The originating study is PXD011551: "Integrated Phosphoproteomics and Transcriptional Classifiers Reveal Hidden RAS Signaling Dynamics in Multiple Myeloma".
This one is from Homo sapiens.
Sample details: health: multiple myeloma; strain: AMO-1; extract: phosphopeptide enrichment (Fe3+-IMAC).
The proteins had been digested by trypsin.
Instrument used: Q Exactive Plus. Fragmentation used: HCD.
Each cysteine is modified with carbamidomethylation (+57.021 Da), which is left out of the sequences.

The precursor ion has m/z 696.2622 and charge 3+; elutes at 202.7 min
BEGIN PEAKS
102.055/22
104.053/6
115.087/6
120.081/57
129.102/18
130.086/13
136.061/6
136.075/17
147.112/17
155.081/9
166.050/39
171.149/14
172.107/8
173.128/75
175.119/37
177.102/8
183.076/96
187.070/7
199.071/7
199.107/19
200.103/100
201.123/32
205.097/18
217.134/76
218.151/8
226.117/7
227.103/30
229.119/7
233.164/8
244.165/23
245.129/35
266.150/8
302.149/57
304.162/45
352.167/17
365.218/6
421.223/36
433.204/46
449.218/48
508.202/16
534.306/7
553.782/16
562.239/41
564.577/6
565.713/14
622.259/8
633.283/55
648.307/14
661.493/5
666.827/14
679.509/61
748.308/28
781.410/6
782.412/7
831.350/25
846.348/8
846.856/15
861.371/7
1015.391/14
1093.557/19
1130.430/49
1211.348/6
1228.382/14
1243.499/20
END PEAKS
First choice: AQPFGFIDS(ph)DT(ph)DAEEER
Probability correct: 99%
Elemental formula: C82H121N21O39P2 | Calculated mass: 2085.7606 Da | Backbone bonds with an ion: 9 of 16 | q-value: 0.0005 | Organism: Homo sapiens | Observed mass: 2085.765 Da | Residues the ladder does not order: A1-Q2, P3-F6, I7-D8, S9-T11
Peak assignments:
102.055 Imm-E
120.081 Imm-F
172.107 a2
175.119 y1
183.076 b2-NH3
200.103 b2
302.149 PFG internal
304.162 y2
352.167 FGF internal
433.204 y3
449.218 PFGF internal
562.239 y4
633.283 y5
648.307 b6
748.308 y6
831.350 y7-H3PO4
1211.348 y9